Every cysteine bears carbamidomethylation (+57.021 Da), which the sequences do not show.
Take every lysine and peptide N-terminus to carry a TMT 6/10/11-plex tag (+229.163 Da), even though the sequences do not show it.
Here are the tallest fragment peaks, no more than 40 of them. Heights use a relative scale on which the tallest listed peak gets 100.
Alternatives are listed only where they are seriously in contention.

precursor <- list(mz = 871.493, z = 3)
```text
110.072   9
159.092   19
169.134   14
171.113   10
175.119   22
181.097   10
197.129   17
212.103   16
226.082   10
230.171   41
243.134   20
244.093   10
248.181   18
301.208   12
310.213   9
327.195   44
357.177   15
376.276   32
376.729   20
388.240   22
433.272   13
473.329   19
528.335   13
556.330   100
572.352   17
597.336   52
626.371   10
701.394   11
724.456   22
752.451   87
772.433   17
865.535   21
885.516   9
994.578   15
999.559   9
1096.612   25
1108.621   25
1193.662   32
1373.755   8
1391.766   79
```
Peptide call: ASPAPVLENLPTPPNLAEAAAIAR 99%
Monoisotopic mass: 2611.4536 Da | Explained intensity: 79% | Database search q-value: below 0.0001 | From protein: Methyl-accepting chemotaxis sensory transducer (Synpcc7942_1015, Q31PH4) | Protein positions: 313-336 | Species: Synechococcus elongatus
Fragment matches: PV-CO internal (169.134); y1+ (175.119); PV internal (197.129); PN internal (212.103); EN-H2O internal (226.082); tag ion (230.171); LE internal (243.134); EN internal (244.093); b1+ (301.208); PVL internal (310.213); LEN internal (357.177); b2+ (388.240); a4+ (528.335); b4+ (556.330); y6+ (572.352); y12++ (597.336); y7+ (701.394); a6+ (724.456); b6+ (752.451); y8+ (772.433); b7+ (865.535); y9+ (885.516); b8+ (994.578); y10+ (999.559); y11+ (1096.612); b9+ (1108.621); y12+ (1193.662); y14-H2O+ (1373.755); y14+ (1391.766)

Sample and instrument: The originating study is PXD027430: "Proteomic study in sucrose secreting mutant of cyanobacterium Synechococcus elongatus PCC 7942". Sample from Synechococcus elongatus PCC 7942 = FACHB-805. Sample details: strain: PCC 7942. Proteins were digested with trypsin. MS/MS acquired on Q Exactive HF.